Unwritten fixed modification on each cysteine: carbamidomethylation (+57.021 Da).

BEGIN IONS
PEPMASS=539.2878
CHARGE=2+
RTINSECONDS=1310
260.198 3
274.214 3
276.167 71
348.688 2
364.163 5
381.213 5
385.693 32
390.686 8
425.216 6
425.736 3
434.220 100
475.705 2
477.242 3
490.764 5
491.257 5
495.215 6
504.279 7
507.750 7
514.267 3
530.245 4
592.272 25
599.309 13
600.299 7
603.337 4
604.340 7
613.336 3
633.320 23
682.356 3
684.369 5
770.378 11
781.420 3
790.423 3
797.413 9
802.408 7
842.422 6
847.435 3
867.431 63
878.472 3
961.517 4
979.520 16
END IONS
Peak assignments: 276.17 y2+ | 364.16 PHE internal | 385.69 y6++ | 425.22 y7-H2O++ | 434.22 y7++ | 477.24 LPHE internal | 490.76 y8++ | 504.28 y4+ | 592.27 PHELD internal | 633.32 y5+ | 770.38 y6+ | 802.41 b7+ | 867.43 y7+
Likeliest peptide: PLPHELDTR - 0.99
Molecular formula: C47H76N14O15; Theoretical neutral mass: 1076.5615 Da; Precursor mass error: -0.4 ppm; Intensity explained: 72%; Protein's organism: Myxococcus xanthus; Neutral mass: 1076.561 Da; Termini: one end was not made by the enzyme; Residues whose order the peaks leave open: L6-D7, T8-R9

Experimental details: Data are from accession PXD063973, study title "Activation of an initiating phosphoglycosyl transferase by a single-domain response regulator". Origin (species): Myxococcus xanthus DK 1622. The sample: strain: DK1622 background; material: cells. Protein cleavage by trypsin. Acquisition details: instrument Orbitrap Exploris 480, fragmentation HCD.